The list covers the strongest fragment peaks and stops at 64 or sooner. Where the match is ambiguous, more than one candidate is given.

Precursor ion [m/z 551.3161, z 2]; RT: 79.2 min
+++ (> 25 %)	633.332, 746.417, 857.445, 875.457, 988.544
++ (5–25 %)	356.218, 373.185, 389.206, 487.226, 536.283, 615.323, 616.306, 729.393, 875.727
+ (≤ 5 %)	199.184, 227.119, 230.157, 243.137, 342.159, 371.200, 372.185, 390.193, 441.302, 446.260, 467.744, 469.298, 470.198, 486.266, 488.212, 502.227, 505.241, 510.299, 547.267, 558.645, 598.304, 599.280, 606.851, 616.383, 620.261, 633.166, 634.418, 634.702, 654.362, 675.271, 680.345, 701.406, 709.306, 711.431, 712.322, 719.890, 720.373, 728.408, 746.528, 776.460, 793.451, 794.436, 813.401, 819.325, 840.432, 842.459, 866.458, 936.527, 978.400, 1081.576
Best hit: IIELPFQNK 90%
Mods: none | Elemental formula: C52H84N12O14 | Precursor error: -4.9 ppm | Intensity explained: 77% | Observed mass: 1100.618 Da | Residues the ladder does not order: F6-K9
Peak identities:
199.184,a2
356.218,b3
371.200,y3-H2O
372.185,y3-NH3
373.185,PFQ internal
441.302,a4
469.298,b4
486.266,y8-NH3++
487.226,PFQN internal
536.283,y4
616.306,y5-NH3
633.332,y5
729.393,y6-NH3
746.417,y6
857.445,y7-H2O
875.457,y7
988.544,y8

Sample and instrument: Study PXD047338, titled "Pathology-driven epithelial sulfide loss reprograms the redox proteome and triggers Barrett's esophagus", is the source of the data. In terms of species, the sample is from Homo sapiens. Sample details: material: esophageal biopsy. Cleaved with trypsin. The mass spectrometer used for acquisition was timsTOF Pro 2.